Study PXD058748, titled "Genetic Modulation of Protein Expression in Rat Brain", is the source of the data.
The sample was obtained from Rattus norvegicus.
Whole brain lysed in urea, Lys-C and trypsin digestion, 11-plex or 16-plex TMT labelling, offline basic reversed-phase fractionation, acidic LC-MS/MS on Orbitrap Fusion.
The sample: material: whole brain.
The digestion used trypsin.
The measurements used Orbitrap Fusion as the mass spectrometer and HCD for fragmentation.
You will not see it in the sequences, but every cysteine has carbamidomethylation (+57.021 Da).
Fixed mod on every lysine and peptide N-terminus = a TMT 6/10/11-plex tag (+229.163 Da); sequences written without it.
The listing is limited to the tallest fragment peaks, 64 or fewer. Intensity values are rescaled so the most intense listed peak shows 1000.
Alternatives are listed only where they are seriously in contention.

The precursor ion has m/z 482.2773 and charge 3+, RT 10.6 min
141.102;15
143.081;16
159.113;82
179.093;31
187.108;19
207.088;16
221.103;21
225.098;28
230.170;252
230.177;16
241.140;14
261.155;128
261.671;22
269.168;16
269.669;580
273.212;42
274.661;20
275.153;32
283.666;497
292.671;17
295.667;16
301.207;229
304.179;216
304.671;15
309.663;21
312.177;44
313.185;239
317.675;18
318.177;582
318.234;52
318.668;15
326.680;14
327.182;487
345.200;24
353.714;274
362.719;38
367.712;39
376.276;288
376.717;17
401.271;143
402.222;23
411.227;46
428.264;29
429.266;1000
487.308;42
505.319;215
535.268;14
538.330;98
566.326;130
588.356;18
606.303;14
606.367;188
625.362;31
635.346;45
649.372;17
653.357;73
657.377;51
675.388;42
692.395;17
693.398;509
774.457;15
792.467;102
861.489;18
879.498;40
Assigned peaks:
ion	m/z
y1 +K	376.276
y2 +E	505.319
y3 +T	606.367
y4 +S	693.398
y5 +V	792.467
y6 +S	879.498
b1 +A	301.207
b2 +Q	429.266
b3 +H	566.326
b3^2+	283.666
b4 +S	653.357
b4^2+	327.182
b5^2+ +V	376.717
y2-H2O	487.308
y3-H2O	588.356
y4-H2O	675.388
y5-H2O	774.457
y6-H2O	861.489
b3-H2O^2+	274.661
b3-NH3^2+	275.153
b4-H2O	635.346
b4-H2O^2+	318.177
b4-NH3^2+	318.668
b5-H2O^2+	367.712
b6-H2O^2+	411.227
a1	273.212
a2	401.271
a3	538.330
a4	625.362
int SV-CO	159.113
int SV	187.108
int HS-H2O	207.088
int HS	225.098
whole tag	230.170
Top hit: AQHSVSTEK [99%]
Chemical formula: C56[13C]8H107N15[15N]2O20
Theoretical neutral mass: 1443.8087 Da
Bond coverage: 8 of 8
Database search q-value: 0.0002
Precursor neutral mass: 1443.810 Da
Residues whose order the peaks leave open: none